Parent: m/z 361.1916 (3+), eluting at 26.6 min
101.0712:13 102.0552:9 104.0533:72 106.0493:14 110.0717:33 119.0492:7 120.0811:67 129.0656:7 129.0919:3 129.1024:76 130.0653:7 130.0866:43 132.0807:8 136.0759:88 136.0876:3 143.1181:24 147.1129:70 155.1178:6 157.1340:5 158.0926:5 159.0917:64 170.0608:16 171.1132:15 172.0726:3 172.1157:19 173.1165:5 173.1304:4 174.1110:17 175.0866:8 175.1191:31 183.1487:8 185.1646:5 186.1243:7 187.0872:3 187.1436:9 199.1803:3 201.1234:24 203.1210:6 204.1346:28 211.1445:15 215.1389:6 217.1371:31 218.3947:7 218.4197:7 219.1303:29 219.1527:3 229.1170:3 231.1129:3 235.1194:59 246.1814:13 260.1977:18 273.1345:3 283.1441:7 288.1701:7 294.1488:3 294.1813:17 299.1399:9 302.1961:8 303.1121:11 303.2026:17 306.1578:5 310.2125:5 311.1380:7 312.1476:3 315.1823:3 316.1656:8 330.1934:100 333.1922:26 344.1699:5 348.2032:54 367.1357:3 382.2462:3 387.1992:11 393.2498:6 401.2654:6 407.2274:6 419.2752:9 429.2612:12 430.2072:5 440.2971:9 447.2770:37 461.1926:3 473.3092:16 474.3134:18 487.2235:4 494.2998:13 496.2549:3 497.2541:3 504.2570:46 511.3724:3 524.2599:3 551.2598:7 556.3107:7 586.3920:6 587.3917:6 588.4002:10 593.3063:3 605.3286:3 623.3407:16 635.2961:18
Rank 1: HPLVMGNWK 99%
Modified residues: none; Error: -0.8 ppm; Share of listed intensity explained: 45%; Precursor neutral mass: 1080.553 Da
Matched peaks: 147.1129 (y1+); 333.1922 (y2+); 504.2570 (y4+); 635.2961 (y5+); 235.1194 (b2+); 348.2032 (b3+); 129.1024 (y1-H2O+); 130.0866 (y1-NH3+); 315.1823 (y2-H2O+); 316.1656 (y2-NH3+); 430.2072 (y3-NH3+); 330.1934 (b3-H2O+); 429.2612 (b4-H2O+); 172.0726 (GN internal); 183.1487 (PL-CO internal); 211.1445 (PL internal); 303.1121 (MGN internal); 310.2125 (PLV internal); 104.0533 (immonium M); 110.0717 (immonium H); 159.0917 (immonium W)

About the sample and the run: Proteolytic enzyme: trypsin. Spectra from Q Exactive.